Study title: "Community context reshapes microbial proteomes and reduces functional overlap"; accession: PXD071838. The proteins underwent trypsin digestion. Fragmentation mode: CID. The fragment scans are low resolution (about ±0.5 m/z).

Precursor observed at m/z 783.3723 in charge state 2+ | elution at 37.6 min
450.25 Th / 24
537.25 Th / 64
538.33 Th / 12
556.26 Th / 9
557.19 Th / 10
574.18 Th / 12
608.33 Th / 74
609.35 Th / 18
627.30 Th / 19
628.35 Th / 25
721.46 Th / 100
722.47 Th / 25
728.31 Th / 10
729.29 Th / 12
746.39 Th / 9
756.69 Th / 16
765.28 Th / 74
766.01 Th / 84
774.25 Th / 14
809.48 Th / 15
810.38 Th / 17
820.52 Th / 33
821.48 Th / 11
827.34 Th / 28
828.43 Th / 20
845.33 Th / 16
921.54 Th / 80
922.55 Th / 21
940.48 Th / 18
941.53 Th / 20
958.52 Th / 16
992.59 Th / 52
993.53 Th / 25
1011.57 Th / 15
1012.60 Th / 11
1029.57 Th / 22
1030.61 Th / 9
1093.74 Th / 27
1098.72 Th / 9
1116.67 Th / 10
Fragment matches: y7 = 721.46; y9 = 921.54; y6 = 608.33; y5 = 537.25; y10 = 992.59; y8 = 820.52; b9-H2O = 827.34; y11 = 1093.74; b7-NH3 = 628.35; y7 iso1 = 722.47; y10 iso1 = 993.53; y4 = 450.25; b11 = 1029.57; y9 iso1 = 922.55; b10-NH3 = 941.53; b7-H2O = 627.30; y6 iso1 = 609.35; b10-H2O = 940.48; b9 = 845.33; b10 = 958.52; b11-H2O = 1011.57; b6 = 574.18; y5 iso1 = 538.33; b8-NH3 = 729.29; y8 iso1 = 821.48; b11-H2O iso1 = 1012.60; b6-NH3 = 557.19; b8-H2O = 728.31; b12 = 1116.67; b8 = 746.39; b6-H2O = 556.26; b11 iso1 = 1030.61
Best match: DGEGNTATVLASSTSR
Estimated confidence: very strong
Chemical formula: C61H104N20O28; Monoisotopic mass: 1564.7329 Da; Precursor error: -1.8 ppm; Intensity explained: 77%; Bond coverage: 8 of 15; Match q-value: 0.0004; Protein: Spore germination protein YaaH (SAMN02745229_01391, A0A1M5XXX9); Location: 331-346; Order taken from the database: D1-N5, S13-R16